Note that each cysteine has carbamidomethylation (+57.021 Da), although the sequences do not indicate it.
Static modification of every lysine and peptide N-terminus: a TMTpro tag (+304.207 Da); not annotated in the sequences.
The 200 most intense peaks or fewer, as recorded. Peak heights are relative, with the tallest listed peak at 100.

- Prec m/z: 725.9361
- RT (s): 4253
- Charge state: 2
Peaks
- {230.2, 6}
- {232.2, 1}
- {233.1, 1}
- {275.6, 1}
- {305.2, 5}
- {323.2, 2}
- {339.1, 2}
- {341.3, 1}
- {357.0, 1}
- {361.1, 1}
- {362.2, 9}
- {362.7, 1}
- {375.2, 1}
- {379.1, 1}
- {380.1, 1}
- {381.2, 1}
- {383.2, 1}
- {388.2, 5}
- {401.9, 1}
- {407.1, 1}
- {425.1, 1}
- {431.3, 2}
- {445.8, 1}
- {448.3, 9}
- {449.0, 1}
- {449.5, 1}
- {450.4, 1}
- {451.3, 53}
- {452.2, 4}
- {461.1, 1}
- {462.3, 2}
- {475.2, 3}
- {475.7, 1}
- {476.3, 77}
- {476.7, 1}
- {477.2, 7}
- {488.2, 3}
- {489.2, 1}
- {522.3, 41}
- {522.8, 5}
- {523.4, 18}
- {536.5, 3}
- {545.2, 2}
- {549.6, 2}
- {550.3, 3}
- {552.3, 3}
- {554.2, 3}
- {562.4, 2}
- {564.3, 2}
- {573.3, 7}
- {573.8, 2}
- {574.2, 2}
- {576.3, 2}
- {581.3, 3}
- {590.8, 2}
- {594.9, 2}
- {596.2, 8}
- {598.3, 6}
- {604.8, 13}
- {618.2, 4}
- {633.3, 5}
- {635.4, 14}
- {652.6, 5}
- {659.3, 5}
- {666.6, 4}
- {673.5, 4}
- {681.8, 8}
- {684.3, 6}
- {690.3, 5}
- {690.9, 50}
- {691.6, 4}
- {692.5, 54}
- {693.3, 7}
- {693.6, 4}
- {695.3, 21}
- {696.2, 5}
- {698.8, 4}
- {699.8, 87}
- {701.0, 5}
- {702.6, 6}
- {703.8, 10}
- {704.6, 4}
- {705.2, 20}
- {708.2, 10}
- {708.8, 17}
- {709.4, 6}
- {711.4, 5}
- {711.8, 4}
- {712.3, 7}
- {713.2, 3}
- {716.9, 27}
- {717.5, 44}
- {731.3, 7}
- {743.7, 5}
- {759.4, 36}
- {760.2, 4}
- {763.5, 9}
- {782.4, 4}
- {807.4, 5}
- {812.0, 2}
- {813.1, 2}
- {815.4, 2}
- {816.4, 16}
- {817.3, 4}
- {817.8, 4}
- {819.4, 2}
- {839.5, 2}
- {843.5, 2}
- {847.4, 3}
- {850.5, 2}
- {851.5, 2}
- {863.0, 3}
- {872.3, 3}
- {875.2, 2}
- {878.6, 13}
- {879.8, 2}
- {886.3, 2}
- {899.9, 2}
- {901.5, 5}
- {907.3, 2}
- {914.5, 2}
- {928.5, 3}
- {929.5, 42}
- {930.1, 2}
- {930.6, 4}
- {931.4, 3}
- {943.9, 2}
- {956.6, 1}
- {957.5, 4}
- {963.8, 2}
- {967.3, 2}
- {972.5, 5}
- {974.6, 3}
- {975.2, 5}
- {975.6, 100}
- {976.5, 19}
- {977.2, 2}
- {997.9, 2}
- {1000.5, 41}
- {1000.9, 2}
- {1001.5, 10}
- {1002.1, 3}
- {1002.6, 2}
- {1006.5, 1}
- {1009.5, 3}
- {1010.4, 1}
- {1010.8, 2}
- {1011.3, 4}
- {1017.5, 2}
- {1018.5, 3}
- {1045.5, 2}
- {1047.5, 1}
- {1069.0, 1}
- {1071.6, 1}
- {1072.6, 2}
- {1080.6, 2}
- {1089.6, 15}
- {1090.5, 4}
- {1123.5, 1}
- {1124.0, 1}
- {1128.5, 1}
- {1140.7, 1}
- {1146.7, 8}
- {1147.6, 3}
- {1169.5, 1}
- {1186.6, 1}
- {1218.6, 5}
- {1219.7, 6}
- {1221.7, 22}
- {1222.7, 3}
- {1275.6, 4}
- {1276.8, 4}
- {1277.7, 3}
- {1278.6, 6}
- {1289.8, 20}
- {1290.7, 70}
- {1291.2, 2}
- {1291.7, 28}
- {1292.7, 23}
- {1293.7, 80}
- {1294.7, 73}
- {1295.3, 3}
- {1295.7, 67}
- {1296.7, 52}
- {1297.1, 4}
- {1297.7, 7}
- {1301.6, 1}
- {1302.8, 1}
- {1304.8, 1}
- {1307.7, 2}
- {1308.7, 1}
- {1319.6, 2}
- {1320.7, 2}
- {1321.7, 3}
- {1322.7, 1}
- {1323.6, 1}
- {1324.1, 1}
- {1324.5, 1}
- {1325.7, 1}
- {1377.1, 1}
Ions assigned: b1 at 362.2 | a2 at 448.3 | y1 at 451.3 | y1 M+1 at 452.2 | b2 at 476.3 | y2 at 522.3 | b3 at 573.3 | y3 at 635.4 | y4 at 692.5 | y4 M+1 at 693.3 | precursor-H2O++ at 716.9 | b4 at 759.4 | b4 M+1 at 760.2 | b5 at 816.4 | b5 M+1 at 817.3 | y5 at 878.6 | b6 at 929.5 | y6 at 975.6 | y6 M+1 at 976.5 | b7 at 1000.5 | y7 at 1089.6 | y7 M+1 at 1090.5
Possible peptides:
* GNPWGLAK, 0.99
PTMs: only the fixed ones | Calculated mass: 1449.8589 Da | Error: -0.9 ppm | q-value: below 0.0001 | Order not shown by the fragments: none

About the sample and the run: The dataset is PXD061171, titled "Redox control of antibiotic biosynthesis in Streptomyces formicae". The sample is from Streptomyces formicae. Conditions of this sample: material: whole-cell biomass; medium: SFM agar; time: 5 days growth. Enzymatic digestion was performed using trypsin. Run on Orbitrap Eclipse, fragmented with CID. Fragment tolerance: 0.5 m/z.